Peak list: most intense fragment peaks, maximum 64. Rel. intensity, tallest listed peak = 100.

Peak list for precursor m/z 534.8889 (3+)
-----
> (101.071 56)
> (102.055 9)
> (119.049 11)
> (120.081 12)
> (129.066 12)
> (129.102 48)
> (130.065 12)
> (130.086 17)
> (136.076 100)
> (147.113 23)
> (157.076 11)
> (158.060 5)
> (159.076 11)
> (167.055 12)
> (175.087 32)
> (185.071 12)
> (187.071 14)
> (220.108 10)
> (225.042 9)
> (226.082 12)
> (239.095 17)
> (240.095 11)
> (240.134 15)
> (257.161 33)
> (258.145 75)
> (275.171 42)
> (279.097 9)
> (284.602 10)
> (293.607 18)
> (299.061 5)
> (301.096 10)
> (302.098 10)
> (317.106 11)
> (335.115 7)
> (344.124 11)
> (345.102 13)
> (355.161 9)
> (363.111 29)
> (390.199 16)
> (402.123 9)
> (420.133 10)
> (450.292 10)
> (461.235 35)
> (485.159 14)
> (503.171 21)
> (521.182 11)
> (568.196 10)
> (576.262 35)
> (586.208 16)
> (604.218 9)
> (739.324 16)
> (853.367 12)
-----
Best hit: W(+15.99)C(+57.02)GTTQNYDADQK
Confidence: probable
PTMs: oxidation on W1 and carbamidomethylation on C2
Elemental formula: C66H95N19O26S
Precursor mass error: +2.0 ppm
Matched intensity: 70%
Backbone bonds with an ion: 10 of 12
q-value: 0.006
Protein match: Fibronectin (FN1, Q28377)
Organism: Equus caballus
Neutral mass: 1601.645 Da
Residues whose order the peaks leave open: W1-C2, T5-Q6
Peaks accounted for: 101.071 Imm-Q, 129.102 y1-H2O, 130.086 y1-NH3, 136.076 Imm-Y, 147.113 y1, 159.076 int. GT, 175.087 a1, 187.071 int. DA, 257.161 y2-H2O, 258.145 y2-NH3, 275.171 y2, 279.097 int. YD, 302.098 int. DAD, 335.115 a2, 345.102 b2-H2O, 363.111 b2, 390.199 y3, 402.123 b3-H2O, 420.133 b3, 461.235 y4, 503.171 b4-H2O, 521.182 b4, 576.262 y5, 604.218 b5-H2O, 739.324 y6, 853.367 y7

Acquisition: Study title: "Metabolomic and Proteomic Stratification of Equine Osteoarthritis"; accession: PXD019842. This one is from Equus caballus. Conditions of this sample: material: synovial fluid; extract: ProteoMiner depleted. Protease: trypsin. These spectra were measured on Q Exactive.